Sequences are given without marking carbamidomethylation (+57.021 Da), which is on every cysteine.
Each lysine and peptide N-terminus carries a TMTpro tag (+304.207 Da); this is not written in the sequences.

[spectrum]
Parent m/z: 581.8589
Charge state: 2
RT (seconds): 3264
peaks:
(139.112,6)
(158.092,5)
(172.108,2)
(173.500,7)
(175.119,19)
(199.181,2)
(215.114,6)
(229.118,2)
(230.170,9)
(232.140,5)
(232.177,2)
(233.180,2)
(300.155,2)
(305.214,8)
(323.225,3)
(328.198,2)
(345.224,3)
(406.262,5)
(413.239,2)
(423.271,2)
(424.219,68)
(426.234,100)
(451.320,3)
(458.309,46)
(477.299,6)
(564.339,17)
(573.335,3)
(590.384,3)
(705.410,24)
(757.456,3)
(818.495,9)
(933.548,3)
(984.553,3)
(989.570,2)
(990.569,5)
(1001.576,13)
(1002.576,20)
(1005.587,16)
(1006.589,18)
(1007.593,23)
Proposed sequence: TAIDLIGR - highly likely / TALDLLGR - less likely
Mass alone cannot separate the I and L versions.
Mods: only the fixed ones
Formula: C45[13C]7H92N12[15N]2O15
Mass error: -0.8 ppm
Bond coverage: 7 of 7
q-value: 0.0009
Observed mass: 1161.703 Da
Labelled peaks under the best match:
y1	175.119
y2	232.140
y3	345.224
y4	458.309
y5	573.335
y7	757.456
b1	406.262
b2	477.299
b3	590.384
b4	705.410
b5	818.495
y1-NH3	158.092
y2-NH3	215.114
y3-NH3	328.198
internal AID	300.155
internal AIDL	413.239
whole tag	305.214

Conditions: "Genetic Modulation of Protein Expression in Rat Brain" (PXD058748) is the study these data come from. Sample origin: Rattus norvegicus. Conditions of this sample: material: whole brain. The enzyme used for digestion was trypsin. Data were collected with HCD fragmentation on Orbitrap Fusion.